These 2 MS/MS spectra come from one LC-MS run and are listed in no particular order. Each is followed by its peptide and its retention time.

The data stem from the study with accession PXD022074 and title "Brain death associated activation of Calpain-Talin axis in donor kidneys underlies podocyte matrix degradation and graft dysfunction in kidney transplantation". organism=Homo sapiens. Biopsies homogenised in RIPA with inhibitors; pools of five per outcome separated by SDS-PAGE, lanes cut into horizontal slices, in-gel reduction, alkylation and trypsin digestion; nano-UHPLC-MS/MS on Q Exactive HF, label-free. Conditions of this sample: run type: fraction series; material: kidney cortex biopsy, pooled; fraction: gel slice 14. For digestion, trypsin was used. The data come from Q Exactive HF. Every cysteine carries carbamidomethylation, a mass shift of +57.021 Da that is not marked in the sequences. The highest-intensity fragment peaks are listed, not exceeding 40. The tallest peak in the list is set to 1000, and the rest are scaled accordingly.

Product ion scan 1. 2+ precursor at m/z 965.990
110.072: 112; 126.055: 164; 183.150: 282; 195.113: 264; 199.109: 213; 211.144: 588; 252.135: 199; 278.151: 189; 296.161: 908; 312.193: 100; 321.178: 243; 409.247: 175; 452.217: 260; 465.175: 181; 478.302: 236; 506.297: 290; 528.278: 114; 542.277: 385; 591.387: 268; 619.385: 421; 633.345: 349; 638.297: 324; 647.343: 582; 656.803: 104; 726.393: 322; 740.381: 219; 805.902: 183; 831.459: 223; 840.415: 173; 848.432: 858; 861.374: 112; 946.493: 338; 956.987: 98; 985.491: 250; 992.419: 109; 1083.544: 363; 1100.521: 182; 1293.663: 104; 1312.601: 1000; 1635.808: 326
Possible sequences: {"PPTPIIPDDHPLWMSSK": "high"}
Annotation: {"1312.601": "y(11)", "296.161": "b(3)", "848.432": "y(7)", "211.144": "int PI", "647.343": "b(12)++", "619.385": "b(6)", "542.277": "b(10)++", "1083.544": "b(10)", "946.493": "b(9)", "1635.808": "y(14)", "638.297": "y(5)", "506.297": "b(5)", "183.150": "int PI-CO", "591.387": "a(6)", "195.113": "b(2)", "452.217": "y(4)", "985.491": "y(8)", "321.178": "y(3)", "478.302": "a(5)", "831.459": "b(8)", "740.381": "b(13)++", "199.109": "int PT", "278.151": "b(3)-H2O", "805.902": "b(14)++", "1100.521": "y(9)", "465.175": "int PDDH", "409.247": "int PTPI", "840.415": "b(15)-H2O++", "110.072": "imm(H)", "1293.663": "b(12)", "656.803": "y(11)++", "312.193": "int TPI", "956.987": "prec-H2O++"}
Retention time: 73.6 min

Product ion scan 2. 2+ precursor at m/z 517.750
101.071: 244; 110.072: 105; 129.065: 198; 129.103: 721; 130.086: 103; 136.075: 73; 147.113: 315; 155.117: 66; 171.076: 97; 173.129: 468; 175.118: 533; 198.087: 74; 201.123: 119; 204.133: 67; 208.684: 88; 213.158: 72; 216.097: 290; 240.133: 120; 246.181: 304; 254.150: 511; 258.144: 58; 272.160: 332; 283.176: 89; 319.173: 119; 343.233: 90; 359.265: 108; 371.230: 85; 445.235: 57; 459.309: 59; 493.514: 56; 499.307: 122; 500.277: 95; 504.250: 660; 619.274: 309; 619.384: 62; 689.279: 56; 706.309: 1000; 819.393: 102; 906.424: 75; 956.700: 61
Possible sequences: {"GASLSN[Deamidated]GQGSR": "high"}
Annotation: {"706.309": "y(7)", "504.250": "y(5)", "175.118": "y(1)", "254.150": "int ASL-H2O", "173.129": "int SL-CO", "272.160": "int ASL", "619.274": "y(6)", "216.097": "b(3)", "101.071": "a(2)", "129.065": "b(2)", "201.123": "int SL", "319.173": "y(3)", "819.393": "y(8)", "906.424": "y(9)", "198.087": "b(3)-H2O", "689.279": "y(7)-NH3"}
Retention time: 22.0 min